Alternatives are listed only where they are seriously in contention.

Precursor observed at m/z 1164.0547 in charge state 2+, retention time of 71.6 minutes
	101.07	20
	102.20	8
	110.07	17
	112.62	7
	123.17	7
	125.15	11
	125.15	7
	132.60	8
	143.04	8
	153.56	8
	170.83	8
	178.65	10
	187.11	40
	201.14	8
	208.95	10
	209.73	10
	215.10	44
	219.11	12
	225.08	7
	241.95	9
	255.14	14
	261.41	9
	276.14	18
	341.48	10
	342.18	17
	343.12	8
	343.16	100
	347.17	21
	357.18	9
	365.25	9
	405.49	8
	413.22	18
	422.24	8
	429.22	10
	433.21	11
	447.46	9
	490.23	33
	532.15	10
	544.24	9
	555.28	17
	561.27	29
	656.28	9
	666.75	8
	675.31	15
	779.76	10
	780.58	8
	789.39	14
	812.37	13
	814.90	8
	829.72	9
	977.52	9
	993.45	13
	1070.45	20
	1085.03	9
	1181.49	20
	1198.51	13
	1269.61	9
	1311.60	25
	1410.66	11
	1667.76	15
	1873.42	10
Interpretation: DVQFAVEQVLQEEHFDASHV
Estimated confidence: 99%
PTMs: none
Elemental formula: C103H151N27O35
Explained intensity: 63%
Backbone bonds with an ion: 15 of 19
Protein match: Acylamino-acid-releasing enzyme (APEH, P13798)
Neutral mass: 2326.095 Da
Fragment assignments: 343.16: b3 | 215.10: b2 | 187.11: a2 | 490.23: b4 | 561.27: b5 | 1311.60: y11 | 347.17: QFA internal | 1070.45: y9 | 101.07: immonium Q | 1181.49: y10-NH3 | 276.14: QF internal | 413.22: y4 | 110.07: immonium H | 342.18: y3 | 1667.76: y14 | 675.31: y6 | 255.14: y2 | 789.39: b7 | 1198.51: y10 | 812.37: y7 | 993.45: b17(2+) | 219.11: FA internal | 1410.66: y12 | 357.18: VEQ internal | 544.24: b5-NH3

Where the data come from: In terms of species, the sample is from Homo sapiens. Sample conditions: clinical group: histologically normal; time: adult; material: lung; extract: basic reversed-phase peptide fractionation; method: basic reversed-phase fractionation, LTQ Orbitrap Velos; fraction: 03. MS2 fragmentation method: HCD.